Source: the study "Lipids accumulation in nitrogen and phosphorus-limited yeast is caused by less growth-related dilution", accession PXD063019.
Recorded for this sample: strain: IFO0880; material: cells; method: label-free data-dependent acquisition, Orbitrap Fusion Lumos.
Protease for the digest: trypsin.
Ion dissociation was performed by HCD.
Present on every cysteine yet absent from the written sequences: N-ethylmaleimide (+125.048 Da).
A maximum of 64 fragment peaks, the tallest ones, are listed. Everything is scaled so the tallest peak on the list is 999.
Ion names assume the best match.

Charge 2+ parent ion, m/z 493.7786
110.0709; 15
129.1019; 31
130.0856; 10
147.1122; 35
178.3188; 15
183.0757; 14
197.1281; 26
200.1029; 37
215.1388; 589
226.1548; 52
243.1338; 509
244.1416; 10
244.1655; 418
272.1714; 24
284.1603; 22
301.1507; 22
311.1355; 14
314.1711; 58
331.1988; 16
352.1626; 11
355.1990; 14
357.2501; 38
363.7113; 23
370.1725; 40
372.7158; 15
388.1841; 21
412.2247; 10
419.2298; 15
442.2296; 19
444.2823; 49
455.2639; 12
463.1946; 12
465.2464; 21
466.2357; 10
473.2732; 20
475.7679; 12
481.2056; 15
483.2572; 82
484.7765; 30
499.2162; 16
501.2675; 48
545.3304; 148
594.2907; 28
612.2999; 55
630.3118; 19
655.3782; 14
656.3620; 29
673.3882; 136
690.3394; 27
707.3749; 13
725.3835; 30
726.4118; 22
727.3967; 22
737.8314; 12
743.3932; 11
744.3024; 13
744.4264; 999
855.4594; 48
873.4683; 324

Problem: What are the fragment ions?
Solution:
- 129.1019: y1-18
- 130.0856: y1-17
- 147.1122: y1
- 200.1029: internal-AQ
- 215.1388: a2
- 226.1548: y2-18
- 243.1338: b2
- 244.1655: y2
- 301.1507: internal-AQT
- 314.1711: b3
- 357.2501: y3
- 363.7113: y7-18^2
- 372.7158: y7^2
- 388.1841: internal-AQTS
- 442.2296: b4
- 444.2823: y4
- 484.7765: p-18^2
- 545.3304: y5
- 612.2999: b6-18
- 630.3118: b6
- 655.3782: y6-18
- 656.3620: y6-17
- 673.3882: y6
- 725.3835: b7-18
- 726.4118: y7-18
- 727.3967: y7-17
- 743.3932: b7
- 744.4264: y7
- 855.4594: y8-18
- 873.4683: y8

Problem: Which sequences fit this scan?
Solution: LEAQTSIPK, 99%